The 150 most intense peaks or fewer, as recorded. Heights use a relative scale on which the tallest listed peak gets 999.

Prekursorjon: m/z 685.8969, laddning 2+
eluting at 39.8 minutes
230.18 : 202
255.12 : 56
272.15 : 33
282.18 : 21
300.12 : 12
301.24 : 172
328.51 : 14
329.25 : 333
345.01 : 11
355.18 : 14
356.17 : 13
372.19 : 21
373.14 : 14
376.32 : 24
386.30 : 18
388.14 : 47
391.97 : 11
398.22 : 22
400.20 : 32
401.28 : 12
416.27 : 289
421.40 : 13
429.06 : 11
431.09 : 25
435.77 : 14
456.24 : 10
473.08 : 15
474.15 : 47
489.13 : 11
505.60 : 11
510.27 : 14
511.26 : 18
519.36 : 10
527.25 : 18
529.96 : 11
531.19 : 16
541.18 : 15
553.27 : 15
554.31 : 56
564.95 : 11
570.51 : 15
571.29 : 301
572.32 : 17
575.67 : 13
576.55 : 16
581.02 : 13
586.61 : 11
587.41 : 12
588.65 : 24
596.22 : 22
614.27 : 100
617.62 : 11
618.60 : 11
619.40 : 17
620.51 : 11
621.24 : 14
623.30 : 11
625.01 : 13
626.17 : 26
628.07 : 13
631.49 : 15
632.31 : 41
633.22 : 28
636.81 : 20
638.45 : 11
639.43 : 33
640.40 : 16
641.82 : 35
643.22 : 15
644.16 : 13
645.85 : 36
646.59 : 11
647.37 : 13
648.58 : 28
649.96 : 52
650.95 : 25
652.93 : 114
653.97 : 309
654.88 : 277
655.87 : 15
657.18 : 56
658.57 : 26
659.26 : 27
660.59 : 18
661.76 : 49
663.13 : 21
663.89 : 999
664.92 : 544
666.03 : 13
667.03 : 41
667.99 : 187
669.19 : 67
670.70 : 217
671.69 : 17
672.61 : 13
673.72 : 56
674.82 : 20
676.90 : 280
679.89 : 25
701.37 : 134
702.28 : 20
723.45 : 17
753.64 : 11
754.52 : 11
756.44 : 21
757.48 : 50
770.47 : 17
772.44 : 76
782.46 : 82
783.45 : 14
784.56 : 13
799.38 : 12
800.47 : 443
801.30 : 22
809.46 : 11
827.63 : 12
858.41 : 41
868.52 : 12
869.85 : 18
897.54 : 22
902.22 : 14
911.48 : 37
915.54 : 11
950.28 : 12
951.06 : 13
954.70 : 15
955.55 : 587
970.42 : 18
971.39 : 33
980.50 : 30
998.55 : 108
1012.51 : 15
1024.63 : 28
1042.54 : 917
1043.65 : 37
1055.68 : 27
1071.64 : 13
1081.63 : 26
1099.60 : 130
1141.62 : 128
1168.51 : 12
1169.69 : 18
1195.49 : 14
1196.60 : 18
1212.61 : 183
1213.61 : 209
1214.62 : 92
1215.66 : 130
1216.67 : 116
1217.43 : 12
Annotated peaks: y2 = 272.15, y4 = 474.15, y5 = 571.29, y7 = 757.48, y8 = 858.41, y9 = 955.55, y10 = 1042.54, b1 = 329.25, b2 = 416.27, b4 = 614.27, b5 = 701.37, b6 = 800.47, b7 = 897.54, b8 = 998.55, b9 = 1099.60, y2-NH3 = 255.12, y5-NH3 = 554.31, y10-H2O = 1024.63, b2-H2O = 398.22, b6-H2O = 782.46, b8-H2O = 980.50, b9-H2O = 1081.63, a1 = 301.24, a6 = 772.44, precursor-H2O++ = 676.90, y5 13C = 572.32, b5 13C = 702.28, b6-H2O 13C = 783.45, b6 13C = 801.30, y10 13C = 1043.65
Candidate sequences:
1. [TMT6plex]-VSPTSVPTTPR (99%)
PTMs: a TMT 6/10/11-plex tag on the N-terminus
Molecular formula: C57[13C]4H104N15[15N]O19
Error: +1.8 ppm
Bond coverage: 9 of 10
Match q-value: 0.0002
From protein: Sterol regulatory element-binding protein 2 (SREBF2, Q12772)
Position in protein: 116-126
Measured neutral mass: 1369.779 Da

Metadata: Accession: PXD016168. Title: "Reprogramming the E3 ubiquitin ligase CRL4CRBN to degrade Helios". Species of origin: Homo sapiens. Sample details: run type: fraction series; strain: Jurkat; material: cells; health: T-cell acute lymphoblastic leukemia cell line; time: 4 hours; tmt channels: vehicle (DMSO) x3, ALV1 1 µM, ALV2 1 µM; fraction: 7. Proteolysis: trypsin. Instrument used: Orbitrap Fusion Lumos. Fragmentation used: CID. Fragment masses are of low resolution, good to about 0.5 m/z.